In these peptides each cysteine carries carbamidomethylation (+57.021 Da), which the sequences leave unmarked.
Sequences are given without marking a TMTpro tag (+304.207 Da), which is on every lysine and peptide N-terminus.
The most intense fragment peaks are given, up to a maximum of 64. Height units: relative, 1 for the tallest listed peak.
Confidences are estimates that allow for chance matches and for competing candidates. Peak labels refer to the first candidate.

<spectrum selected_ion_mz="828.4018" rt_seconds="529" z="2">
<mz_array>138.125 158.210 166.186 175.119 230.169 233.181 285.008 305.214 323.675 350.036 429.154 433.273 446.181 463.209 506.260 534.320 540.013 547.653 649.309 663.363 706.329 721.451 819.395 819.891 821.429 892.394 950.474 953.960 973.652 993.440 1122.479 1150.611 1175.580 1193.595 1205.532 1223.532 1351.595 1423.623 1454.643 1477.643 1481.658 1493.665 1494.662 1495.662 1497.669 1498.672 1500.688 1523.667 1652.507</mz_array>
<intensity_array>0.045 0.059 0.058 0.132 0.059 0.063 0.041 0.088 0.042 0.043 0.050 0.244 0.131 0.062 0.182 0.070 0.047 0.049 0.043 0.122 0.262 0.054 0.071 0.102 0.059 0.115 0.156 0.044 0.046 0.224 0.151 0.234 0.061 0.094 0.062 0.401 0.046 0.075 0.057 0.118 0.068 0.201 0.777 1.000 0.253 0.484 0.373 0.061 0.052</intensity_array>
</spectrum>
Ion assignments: y1 = 175.119 | whole tag = 305.214 | b1 = 433.273 | y3-NH3 = 446.181 | y3 = 463.209 | b2 = 534.320 | y5 = 649.309 | b3 = 663.363 | y6 = 706.329 | p-H2O^2 = 819.395 | p-NH3^2 = 819.891 | b5 = 821.429 | y8 = 892.394 | b6 = 950.474 | y9 = 993.440 | y10 = 1122.479 | b9-H2O = 1175.580 | b9 = 1193.595 | y11 = 1223.532
Candidates:
#1 QTETGEGSVCQR 99%
Theoretical neutral mass: 1654.7905 Da
Matched intensity: 35%
Bonds covered: 9 of 11
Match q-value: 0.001
Protein: MAP kinase-activating death domain protein (Madd, Q80U28)
Position in protein: 754-765
Precursor neutral mass: 1654.789 Da
Residues whose order the peaks leave open: S8-V9, C10-Q11

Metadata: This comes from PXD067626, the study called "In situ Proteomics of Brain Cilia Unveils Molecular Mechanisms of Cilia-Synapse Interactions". Taxon: Mus musculus. Recorded for this sample: extract: streptavidin-enriched biotinylated proteins; fraction: fraction 1. Digestion was done with trypsin. Fragmented using HCD.